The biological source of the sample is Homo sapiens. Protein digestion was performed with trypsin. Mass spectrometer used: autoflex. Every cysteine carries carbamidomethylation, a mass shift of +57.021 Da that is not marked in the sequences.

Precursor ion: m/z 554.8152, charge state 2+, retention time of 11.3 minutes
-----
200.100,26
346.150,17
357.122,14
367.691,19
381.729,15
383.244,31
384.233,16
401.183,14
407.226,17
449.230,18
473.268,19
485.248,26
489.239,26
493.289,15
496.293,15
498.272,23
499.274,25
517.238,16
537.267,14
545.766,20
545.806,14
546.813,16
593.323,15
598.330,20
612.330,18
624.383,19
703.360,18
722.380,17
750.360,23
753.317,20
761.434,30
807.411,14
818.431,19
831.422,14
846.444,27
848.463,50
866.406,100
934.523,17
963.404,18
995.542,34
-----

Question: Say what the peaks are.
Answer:
y3 +HVK 383.24
y5 +LQ 624.38
y6 +H 761.43
y7 +S 848.46
y8 +F 995.54
y8++ 498.27
b4 485.25
b5 +L 598.33
y4-H2O 493.29
prec-H2O++ 545.81

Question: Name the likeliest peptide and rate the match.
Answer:
- IFSHLQHVK: 0.99

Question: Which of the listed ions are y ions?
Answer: y3, y5, y6, y7 and y8.

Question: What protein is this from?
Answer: Carbonic anhydrase 12 (CA12, O43570), residues 186 to 194.

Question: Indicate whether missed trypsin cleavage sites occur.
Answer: There are none.